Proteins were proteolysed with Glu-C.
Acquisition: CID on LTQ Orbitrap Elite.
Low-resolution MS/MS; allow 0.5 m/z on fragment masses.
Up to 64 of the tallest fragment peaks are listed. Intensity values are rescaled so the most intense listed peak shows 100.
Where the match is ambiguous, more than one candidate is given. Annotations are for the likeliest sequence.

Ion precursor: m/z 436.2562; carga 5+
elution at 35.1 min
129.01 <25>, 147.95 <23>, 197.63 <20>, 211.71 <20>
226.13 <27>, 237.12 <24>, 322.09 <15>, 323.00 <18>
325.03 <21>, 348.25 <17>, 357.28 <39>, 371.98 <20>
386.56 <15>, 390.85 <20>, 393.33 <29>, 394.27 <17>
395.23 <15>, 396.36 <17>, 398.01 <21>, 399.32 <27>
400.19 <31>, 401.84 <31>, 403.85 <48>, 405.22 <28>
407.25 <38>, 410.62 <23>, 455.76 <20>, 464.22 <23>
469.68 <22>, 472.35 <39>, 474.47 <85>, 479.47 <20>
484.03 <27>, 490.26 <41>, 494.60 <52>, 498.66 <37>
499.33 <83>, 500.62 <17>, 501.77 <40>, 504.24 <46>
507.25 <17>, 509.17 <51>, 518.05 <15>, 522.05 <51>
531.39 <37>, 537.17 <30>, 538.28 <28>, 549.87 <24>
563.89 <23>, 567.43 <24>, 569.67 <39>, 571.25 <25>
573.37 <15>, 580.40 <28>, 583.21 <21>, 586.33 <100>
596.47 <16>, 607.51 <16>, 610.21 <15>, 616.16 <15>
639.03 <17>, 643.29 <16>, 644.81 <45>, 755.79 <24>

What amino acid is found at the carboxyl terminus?
Glutamate [E].

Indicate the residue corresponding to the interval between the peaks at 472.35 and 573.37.
A gap of 101.02 fits threonine (T), residue mass 101.05.

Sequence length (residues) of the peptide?
21 residues long.

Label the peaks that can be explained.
{"y1 +E": 147.95, "y4 +PKV": 472.35, "y5 +T": 573.37, "y17+++": 586.33, "b4++": 211.71, "b5 +G": 479.47, "b11++": 518.05, "b17+++": 569.67, "b4-NH3": 405.22}

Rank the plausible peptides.
GKVHGSLARAGKVKSQTPKVE
Confidence: confident, 99%
Alternatives: n/a

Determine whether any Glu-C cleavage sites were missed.
There are none.

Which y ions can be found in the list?
y1, y4, y5 and y17.

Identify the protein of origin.
Small ribosomal subunit protein eS30A (rps3001, P0CT62), residues 2 to 22.

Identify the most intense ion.
The ion y17+++ gives the peak at m/z 586.33; it corresponds to the last 17 residues (GSLARAGKVKSQTPKVE), charge 3+.